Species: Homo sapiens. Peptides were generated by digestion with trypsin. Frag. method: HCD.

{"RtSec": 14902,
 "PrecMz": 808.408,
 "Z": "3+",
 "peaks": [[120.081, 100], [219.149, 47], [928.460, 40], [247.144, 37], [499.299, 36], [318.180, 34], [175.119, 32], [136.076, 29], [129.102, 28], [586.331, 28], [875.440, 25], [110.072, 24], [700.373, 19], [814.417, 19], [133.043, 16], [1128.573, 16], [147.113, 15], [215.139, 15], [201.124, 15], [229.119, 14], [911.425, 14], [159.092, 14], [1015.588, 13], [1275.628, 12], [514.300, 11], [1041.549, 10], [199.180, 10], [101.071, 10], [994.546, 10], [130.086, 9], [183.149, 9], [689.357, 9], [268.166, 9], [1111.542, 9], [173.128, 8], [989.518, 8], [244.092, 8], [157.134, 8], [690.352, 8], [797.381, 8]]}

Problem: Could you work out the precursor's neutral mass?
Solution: 2422.202 Da, where the mass equals 3 times (m/z − 1.00728).

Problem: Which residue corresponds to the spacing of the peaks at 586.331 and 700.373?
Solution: The difference is 114.042, which corresponds to asparagine (N), residue mass 114.043.

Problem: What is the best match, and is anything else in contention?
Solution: FVALTIDDIC[Carbamidomethyl]FSLNNNSPNIR
P(correct): 0.99

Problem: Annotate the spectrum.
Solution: 120.081 = F immonium; 219.149 = a2; 928.460 = y8; 247.144 = b2; 499.299 = y4; 318.180 = b3; 175.119 = y1; 586.331 = y5; 700.373 = y6; 814.417 = y7; 133.043 = C(cam) immonium; 1128.573 = y10; 215.139 = LT internal; 201.124 = SL internal; 229.119 = ID internal; 911.425 = y8-NH3; 514.300 = b5-H2O; 1041.549 = y9; 1111.542 = y10-NH3; 173.128 = SL-CO internal

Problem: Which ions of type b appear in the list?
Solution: b2 and b3.